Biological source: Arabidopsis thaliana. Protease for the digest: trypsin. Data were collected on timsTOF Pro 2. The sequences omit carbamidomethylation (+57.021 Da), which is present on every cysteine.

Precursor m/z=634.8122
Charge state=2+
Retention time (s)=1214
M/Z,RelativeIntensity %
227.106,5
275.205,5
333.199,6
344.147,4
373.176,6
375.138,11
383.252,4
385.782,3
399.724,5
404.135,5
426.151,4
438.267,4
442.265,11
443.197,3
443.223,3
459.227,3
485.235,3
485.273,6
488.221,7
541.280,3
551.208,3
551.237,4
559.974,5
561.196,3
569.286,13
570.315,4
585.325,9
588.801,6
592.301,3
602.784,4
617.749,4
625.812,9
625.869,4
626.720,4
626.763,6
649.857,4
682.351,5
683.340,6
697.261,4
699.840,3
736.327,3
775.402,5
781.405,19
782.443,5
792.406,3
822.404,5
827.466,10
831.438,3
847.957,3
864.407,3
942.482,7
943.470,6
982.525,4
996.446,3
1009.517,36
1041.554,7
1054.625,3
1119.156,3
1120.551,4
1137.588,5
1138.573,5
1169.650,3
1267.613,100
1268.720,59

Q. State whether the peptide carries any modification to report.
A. The answer is no.

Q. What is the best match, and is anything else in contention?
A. MQDLVEDYKK (confident)

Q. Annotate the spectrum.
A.
275.205: y2
344.147: int VED
375.138: b3
438.267: y3
488.221: b4
569.286: y9(2+)
625.812: prec-H2O(2+)
682.351: y5
781.405: y6
1009.517: y8
1120.551: y9-NH3
1137.588: y9